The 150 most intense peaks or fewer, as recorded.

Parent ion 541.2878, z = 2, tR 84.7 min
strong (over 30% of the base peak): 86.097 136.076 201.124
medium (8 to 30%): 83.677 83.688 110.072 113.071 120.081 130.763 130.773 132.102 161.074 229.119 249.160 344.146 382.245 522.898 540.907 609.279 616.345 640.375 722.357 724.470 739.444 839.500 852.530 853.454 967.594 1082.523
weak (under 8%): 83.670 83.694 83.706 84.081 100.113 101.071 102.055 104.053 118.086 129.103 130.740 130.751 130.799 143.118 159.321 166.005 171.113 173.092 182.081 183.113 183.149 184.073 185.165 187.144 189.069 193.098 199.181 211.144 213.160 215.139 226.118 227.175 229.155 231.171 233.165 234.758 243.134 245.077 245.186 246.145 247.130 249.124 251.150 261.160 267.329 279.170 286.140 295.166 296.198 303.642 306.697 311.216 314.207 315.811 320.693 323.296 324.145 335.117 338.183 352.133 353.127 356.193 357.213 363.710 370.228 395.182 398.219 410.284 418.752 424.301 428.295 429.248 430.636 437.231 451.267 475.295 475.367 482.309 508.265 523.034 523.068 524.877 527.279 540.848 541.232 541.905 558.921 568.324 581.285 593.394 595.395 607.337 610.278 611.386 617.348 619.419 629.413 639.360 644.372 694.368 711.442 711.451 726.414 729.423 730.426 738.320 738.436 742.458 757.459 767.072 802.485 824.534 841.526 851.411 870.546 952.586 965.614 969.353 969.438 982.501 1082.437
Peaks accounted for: 132.102 y1, 245.186 y2, 382.245 y3, 568.324 y4, 639.360 y5, 738.436 y6, 853.454 y7, 982.501 y8, 229.119 b2, 344.146 b3, 227.175 y2-H2O, 201.124 a2, 286.140 int. DVA, 395.182 int. AWH, 437.231 int. WHL, 508.265 int. AWHL, 86.097 immonium L/I, 102.055 immonium E, 110.072 immonium H
Assignment: VEDVAWHLL, 99%
Modifications: none; Formula: C51H76N12O14; Precursor mass error: +0.6 ppm; Intensity explained: 29%; Bonds covered: 8 of 8; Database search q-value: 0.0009; Protein match: Histone-binding protein RBBP7 (RBBP7, Q16576); Residues: 229-237; Protein's organism: Homo sapiens

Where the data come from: Source organism: Homo sapiens. Sample conditions: material: lung tumor tissue; clinical group: non-small cell lung carcinoma; extract: MHC class I immunoprecipitation (W6/32), eluted peptides. The peptides went into the measurement without being digested by a protease. Spectrometer: orbitrap.